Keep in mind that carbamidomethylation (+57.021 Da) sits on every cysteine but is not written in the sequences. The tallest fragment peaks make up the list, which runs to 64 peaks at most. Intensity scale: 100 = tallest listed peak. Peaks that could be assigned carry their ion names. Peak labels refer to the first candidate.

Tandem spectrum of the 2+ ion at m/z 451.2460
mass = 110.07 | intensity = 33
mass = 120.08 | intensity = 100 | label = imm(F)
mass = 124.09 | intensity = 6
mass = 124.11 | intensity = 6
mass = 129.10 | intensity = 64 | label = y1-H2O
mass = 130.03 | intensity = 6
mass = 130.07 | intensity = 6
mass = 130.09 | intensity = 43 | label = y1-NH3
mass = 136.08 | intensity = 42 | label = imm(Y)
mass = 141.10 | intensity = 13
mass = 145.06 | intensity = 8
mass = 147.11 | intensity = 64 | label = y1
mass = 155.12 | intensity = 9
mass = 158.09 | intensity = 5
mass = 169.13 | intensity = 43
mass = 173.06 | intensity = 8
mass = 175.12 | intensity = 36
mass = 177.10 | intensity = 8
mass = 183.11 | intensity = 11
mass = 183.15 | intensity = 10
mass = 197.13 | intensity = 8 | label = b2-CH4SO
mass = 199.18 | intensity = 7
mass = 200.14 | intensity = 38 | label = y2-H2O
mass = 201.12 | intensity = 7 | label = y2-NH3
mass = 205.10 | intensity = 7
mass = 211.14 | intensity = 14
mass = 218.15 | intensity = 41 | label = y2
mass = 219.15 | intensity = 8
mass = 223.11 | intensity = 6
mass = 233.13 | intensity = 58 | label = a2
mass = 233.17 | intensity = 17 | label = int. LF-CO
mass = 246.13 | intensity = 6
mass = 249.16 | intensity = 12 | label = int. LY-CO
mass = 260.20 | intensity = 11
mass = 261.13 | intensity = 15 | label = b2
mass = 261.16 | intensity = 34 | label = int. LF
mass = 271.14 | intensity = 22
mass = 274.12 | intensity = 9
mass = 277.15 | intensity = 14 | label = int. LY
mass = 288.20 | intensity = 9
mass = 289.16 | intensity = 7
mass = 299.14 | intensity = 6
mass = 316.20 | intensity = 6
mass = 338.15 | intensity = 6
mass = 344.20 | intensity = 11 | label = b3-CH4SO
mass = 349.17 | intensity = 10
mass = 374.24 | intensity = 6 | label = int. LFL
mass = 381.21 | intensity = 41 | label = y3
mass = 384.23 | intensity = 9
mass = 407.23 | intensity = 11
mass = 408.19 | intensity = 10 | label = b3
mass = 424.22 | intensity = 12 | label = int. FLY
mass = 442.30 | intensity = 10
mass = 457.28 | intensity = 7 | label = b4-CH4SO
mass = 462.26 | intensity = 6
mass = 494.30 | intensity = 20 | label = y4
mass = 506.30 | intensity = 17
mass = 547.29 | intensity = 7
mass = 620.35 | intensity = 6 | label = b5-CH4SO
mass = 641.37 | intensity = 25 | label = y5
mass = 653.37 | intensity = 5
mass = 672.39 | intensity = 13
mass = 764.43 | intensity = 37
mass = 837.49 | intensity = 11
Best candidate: M[Oxidation]LFLYAK (0.99)
Modifications: oxidation on M1; Precursor mass error: -0.5 ppm; Explained intensity: 60%; Backbone bonds with an ion: 5 of 6; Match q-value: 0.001; Neutral mass: 900.477 Da

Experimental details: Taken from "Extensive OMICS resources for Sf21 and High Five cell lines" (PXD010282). The study covers Spodoptera frugiperda and Trichoplusia ni. Conditions of this sample: strain: Sf21; material: cells; extract: tryptic peptides, high pH reversed-phase prefractionated; method: MaxQuant Andromeda peak list, HCD FTMS. The proteins had been digested by trypsin. These are deconvoluted peaks, so an ion of higher charge, the precursor included, can appear at its 1+ m/z.